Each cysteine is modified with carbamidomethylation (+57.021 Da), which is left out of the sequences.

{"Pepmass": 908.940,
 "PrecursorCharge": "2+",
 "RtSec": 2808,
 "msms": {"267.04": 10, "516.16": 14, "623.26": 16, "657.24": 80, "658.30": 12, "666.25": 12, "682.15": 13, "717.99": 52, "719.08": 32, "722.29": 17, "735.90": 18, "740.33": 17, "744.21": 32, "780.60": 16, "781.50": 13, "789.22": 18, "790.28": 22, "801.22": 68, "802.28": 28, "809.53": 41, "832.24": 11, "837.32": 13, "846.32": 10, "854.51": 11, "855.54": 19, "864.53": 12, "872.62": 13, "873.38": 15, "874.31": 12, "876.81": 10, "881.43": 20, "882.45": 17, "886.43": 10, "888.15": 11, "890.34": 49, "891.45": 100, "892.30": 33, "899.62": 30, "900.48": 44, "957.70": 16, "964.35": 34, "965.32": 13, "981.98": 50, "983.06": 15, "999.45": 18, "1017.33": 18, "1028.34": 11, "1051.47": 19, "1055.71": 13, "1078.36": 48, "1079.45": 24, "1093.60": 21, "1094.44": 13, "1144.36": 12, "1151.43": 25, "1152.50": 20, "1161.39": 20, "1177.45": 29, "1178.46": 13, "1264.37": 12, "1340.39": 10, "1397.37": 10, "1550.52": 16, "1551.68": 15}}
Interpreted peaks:
y5	516.16
y7 +SW	789.22
y10 +NTF	1151.43
y14	1550.52
b2 +HE	267.04
b6	666.25
b7 +N	780.60
b8 +T	881.43
b9 +F	1028.34
b8-NH3	864.53
precursor-H2O^2	899.62
y10 M+1	1152.50
y14 M+1	1551.68
Leading candidate: HETANINTFSWGVANR
Confidence: good
Theoretical neutral mass: 1815.8652 Da; Share of listed intensity explained: 15%; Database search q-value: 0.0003

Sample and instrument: The sample was digested using trypsin. The spectra were recorded with CID fragmentation. Fragments were measured at unit resolution, so match them within 0.5 m/z.